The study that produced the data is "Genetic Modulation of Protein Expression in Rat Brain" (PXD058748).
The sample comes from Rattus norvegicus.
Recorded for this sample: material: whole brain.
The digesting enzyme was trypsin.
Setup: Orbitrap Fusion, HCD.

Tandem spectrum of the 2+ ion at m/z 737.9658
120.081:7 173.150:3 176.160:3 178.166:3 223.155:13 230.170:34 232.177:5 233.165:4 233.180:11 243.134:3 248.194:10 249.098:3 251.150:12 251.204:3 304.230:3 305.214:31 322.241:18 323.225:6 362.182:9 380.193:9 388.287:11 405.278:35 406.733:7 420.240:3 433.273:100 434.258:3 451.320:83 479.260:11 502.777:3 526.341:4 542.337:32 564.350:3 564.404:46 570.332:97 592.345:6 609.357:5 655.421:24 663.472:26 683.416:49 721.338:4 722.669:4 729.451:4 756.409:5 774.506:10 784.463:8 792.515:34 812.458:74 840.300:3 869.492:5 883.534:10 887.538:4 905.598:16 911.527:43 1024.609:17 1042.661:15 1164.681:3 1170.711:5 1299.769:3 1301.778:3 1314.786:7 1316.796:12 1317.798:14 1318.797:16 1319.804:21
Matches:
#1 [TMTpro]-QHIEVLK[TMTpro] 99%
Molecular formula: C55[13C]14H117N13[15N]4O17; Precursor error: +0.4 ppm; Matched intensity: 76%; Precursor neutral mass: 1473.917 Da; Order not fixed by the main ion series: none
Interpreted peaks: {"internal HI-CO": 223.155, "internal IE": 243.134, "internal HI": 251.150, "whole tag": 305.214, "internal HIE-H2O": 362.182, "internal HIE": 380.193, "a1+": 405.278, "b4++": 406.733, "b1+": 433.273, "y1+": 451.320, "internal HIEV": 479.260, "a2+": 542.337, "y2+": 564.404, "b2+": 570.332, "a3+": 655.421, "y3+": 663.472, "b3+": 683.416, "prec-NH3++": 729.451, "y4-H2O+": 774.506, "a4+": 784.463, "y4+": 792.515, "b4+": 812.458, "a5+": 883.534, "y5+": 905.598, "b5+": 911.527, "b6+": 1024.609, "y6+": 1042.661}